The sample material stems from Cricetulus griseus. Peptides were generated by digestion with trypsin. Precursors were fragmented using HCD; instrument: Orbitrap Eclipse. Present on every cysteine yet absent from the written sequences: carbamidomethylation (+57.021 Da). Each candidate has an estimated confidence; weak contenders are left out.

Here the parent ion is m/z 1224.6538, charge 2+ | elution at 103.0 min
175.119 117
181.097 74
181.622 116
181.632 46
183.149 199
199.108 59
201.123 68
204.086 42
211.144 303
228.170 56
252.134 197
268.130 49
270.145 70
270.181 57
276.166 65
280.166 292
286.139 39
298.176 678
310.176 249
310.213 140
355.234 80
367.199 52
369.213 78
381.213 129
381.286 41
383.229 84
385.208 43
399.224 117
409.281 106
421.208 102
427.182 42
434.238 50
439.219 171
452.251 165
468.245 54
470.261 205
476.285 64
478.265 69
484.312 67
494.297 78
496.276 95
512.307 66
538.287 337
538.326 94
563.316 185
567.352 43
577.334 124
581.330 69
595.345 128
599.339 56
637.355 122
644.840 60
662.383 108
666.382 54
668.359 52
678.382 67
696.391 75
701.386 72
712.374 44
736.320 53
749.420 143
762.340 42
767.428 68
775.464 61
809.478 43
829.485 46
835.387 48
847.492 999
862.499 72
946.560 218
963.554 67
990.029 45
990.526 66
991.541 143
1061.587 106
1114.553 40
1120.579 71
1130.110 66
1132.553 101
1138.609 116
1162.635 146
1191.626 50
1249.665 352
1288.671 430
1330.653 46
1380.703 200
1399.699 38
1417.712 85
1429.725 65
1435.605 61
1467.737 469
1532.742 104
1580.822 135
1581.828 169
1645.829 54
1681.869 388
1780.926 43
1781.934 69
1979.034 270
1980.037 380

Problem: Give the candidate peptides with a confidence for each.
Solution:
1. ATPLSPTVTLSMSTDVPLVVEYK - 0.99

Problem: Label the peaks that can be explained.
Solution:
- int. TP-H2O, 181.10
- int. PL-CO, 183.15
- int. TP, 199.11
- int. LS, 201.12
- int. PL, 211.14
- b3-H2O, 252.13
- int. SPT-H2O, 268.13
- b3, 270.15
- int. PLS-H2O, 280.17
- int. SPT, 286.14
- int. PLS, 298.18
- y2, 310.18
- int. VPL, 310.21
- a4, 355.23
- b4, 383.23
- int. SPTV, 385.21
- int. TPLS, 399.22
- int. VPLV, 409.28
- y3-H2O, 421.21
- y3, 439.22
- b5-H2O, 452.25
- b5, 470.26
- int. PLSPT, 496.28
- int. PTVTL, 512.31
- y4, 538.29
- int. PLVVE, 538.33
- int. PLSPTV, 595.35
- int. PTVTLS, 599.34
- y5, 637.36
- b7, 668.36
- int. PLVVEY, 701.39
- b8-H2O, 749.42
- b8, 767.43
- y7-H2O, 829.49
- y7, 847.49
- y8, 946.56
- b10-H2O, 963.55
- y18²⁺, 990.03
- y18²⁺ M+1, 990.53
- y9, 1061.59
- y21²⁺, 1138.61
- y10, 1162.64
- y11, 1249.67
- y12, 1380.70
- y13, 1467.74
- y14, 1580.82
- y14 M+1, 1581.83
- y15, 1681.87
- y16, 1780.93
- y16 M+1, 1781.93
- y18, 1979.03
- y18 M+1, 1980.04
Likely co-fragmented peptide: LISDFEDTDGEGGAYTDNELDEPAEESLVSSITR/3 at m/z 1225.55, with y1 175.12, y2 276.17, y4 476.29, y5 563.32, y6 662.38, y7 775.46, y8 862.50, y9 991.54, y10 1120.58, y11 1191.63, y12 1288.67, y13 1417.71, y14 1532.74, y15 1645.83